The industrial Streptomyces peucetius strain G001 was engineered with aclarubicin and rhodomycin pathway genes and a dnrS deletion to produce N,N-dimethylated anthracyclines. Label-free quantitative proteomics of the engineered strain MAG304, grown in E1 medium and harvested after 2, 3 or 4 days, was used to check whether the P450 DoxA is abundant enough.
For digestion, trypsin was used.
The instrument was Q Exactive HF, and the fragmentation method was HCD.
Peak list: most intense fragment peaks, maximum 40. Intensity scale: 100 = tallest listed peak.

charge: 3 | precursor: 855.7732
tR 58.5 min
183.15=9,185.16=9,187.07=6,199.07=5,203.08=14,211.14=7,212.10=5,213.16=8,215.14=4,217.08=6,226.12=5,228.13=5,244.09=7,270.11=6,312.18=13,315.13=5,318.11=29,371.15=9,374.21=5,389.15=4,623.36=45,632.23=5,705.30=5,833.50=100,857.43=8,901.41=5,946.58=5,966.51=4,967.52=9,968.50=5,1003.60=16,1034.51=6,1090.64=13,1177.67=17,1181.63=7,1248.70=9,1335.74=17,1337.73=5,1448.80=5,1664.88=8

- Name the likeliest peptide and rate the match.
  MADAGGEVGLSELSASSGLPLPTIHR
Confidence in the match: near certain, 99%

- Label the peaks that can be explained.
  183.15 LP-CO internal, 187.07 AD internal, 199.07 SE-H2O internal, 203.08 b2, 211.14 LP internal, 215.14 TI internal, 217.08 SE internal, 244.09 DAG internal, 315.13 ADAG internal, 318.11 b3, 389.15 b4, 623.36 y5, 632.23 b7, 833.50 y7, 901.41 b10, 946.58 y8, 1003.60 y9, 1090.64 y10, 1177.67 y11, 1248.70 y12, 1335.74 y13, 1448.80 y14, 1664.88 y16

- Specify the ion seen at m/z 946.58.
  The peak at m/z 946.58 is y8: the last 8 residues (LPLPTIHR), charge 1+.

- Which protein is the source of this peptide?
  IclR family transcriptional regulator (OGH68_30625, A0ABY6IHK0), residues 33 to 58.